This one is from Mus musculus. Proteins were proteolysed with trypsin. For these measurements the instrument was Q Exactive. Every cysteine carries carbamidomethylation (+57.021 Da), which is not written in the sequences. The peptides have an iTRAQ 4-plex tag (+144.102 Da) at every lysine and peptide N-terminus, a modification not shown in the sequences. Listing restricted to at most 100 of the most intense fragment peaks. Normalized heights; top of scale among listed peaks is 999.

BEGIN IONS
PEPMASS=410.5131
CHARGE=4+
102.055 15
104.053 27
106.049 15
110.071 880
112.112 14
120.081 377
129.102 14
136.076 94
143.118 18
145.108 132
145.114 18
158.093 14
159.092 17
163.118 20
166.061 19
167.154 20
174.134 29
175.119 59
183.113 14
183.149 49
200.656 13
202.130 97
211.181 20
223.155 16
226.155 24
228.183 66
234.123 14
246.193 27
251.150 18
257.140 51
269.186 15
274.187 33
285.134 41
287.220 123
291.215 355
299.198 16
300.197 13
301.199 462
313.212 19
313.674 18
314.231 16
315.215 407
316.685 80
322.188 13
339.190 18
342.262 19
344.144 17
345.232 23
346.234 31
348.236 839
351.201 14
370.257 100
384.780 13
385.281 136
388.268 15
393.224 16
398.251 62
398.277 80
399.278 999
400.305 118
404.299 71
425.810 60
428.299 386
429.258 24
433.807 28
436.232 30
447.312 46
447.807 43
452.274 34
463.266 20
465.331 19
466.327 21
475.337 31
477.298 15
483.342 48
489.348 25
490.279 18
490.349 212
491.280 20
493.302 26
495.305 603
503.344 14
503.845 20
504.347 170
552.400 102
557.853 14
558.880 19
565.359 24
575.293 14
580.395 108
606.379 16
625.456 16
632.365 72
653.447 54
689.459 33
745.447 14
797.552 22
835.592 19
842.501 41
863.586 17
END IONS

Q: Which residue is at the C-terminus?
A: K = lysine.

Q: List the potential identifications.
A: GLIPKPLHFGK [90%]

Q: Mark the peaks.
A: 291.215 = y1 +K, 348.236 = y2 +G, 495.305 = y3 +F, 632.365 = y4 +H, 316.685 = y4²⁺, 745.447 = y5 +L, 842.501 = y6 +P, 557.853 = y7²⁺ +K, 606.379 = y8²⁺ +P, 202.130 = b1 +G, 315.215 = b2 +L, 428.299 = b3 +I, 797.552 = b5 +PK, 399.278 = b5²⁺, 447.807 = b6²⁺ +P, 504.347 = b7²⁺ +L, 274.187 = y1-NH3, 477.298 = y3-H2O, 174.134 = a1, 287.220 = a2, 400.305 = a3, 223.155 = internal LH-CO, 251.150 = internal LH, 257.140 = internal HF-CO, 285.134 = internal HF, 342.262 = internal PK-CO, 370.257 = internal PK, 483.342 = internal IPK, 580.395 = internal IPKP, 110.071 = imm(H), 120.081 = imm(F), 145.108 = whole tag

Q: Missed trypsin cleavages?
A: None.

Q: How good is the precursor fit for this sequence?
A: The error is -6.9 ppm, given a calculated m/z of 410.5159.

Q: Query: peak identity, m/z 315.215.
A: m/z 315.215 is b2: the first 2 residues (GL), charge 1+.

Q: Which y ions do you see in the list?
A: y1, y2, y3, y4, y5, y6, y7 and y8.